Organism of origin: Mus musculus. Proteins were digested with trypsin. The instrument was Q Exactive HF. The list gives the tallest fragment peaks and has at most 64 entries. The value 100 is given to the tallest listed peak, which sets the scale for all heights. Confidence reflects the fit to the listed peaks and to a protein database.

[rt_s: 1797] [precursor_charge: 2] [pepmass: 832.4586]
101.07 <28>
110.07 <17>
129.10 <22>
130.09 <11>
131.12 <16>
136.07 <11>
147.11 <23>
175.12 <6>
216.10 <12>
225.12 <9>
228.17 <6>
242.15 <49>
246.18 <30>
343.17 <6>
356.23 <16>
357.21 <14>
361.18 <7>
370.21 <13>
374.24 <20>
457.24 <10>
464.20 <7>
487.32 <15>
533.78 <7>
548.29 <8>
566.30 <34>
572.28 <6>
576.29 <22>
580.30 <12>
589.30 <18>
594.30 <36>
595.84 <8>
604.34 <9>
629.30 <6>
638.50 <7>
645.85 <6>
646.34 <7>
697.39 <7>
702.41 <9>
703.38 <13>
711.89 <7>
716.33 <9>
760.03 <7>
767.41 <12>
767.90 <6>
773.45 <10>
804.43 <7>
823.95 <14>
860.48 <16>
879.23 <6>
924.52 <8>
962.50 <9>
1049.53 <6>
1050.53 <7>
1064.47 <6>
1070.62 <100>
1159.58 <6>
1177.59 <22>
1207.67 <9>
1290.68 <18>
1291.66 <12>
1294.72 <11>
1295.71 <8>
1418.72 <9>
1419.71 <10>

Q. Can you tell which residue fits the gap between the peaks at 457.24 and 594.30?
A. Taking the difference yields 137.06, in agreement with histidine (H), residue mass 137.06.

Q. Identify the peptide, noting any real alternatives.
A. LQQSHPLSASQIQVK, very strong

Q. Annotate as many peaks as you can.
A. 147.11 = y1, 246.18 = y2, 374.24 = y3, 487.32 = y4, 702.41 = y6, 773.45 = y7, 860.48 = y8, 1070.62 = y10, 1207.67 = y11, 604.34 = y11²⁺, 1294.72 = y12, 711.89 = y13²⁺, 242.15 = b2, 370.21 = b3, 457.24 = b4, 594.30 = b5, 804.43 = b7, 962.50 = b9, 1049.53 = b10, 1177.59 = b11, 589.30 = b11²⁺, 1290.68 = b12, 645.85 = b12²⁺, 1418.72 = b13, 129.10 = y1-H2O, 130.09 = y1-NH3, 228.17 = y2-H2O, 356.23 = y3-H2O, 357.21 = y3-NH3, 703.38 = y13-NH3²⁺, 225.12 = b2-NH3, 576.29 = b5-H2O, 1159.58 = b11-H2O, 580.30 = b11-H2O²⁺, 566.30 = a5, 823.95 = precursor-NH3²⁺, 216.10 = QS internal, 101.07 = Q immonium, 110.07 = H immonium, 1050.53 = b10 isotope, 1419.71 = b13 isotope

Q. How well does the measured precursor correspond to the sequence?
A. The computed m/z is 832.4599; the error is therefore -1.6 ppm.